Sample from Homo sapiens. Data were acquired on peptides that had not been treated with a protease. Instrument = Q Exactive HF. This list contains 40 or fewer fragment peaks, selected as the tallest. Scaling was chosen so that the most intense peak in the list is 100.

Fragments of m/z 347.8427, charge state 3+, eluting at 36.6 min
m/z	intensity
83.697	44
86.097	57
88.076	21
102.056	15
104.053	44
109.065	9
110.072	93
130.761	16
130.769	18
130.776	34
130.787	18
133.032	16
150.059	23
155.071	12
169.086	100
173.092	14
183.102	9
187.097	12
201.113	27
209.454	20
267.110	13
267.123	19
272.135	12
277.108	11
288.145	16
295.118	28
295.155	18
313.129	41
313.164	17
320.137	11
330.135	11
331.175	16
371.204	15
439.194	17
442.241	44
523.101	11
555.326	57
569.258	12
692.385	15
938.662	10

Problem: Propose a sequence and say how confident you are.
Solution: DRVAIHEAM (firm, 99%)

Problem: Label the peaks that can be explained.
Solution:
mz,ion
86.097,immonium L/I
102.056,immonium E
104.053,immonium M
110.072,immonium H
150.059,y1
272.135,b2
371.204,b3
442.241,b4
555.326,b5
692.385,b6

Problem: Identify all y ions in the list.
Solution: y1.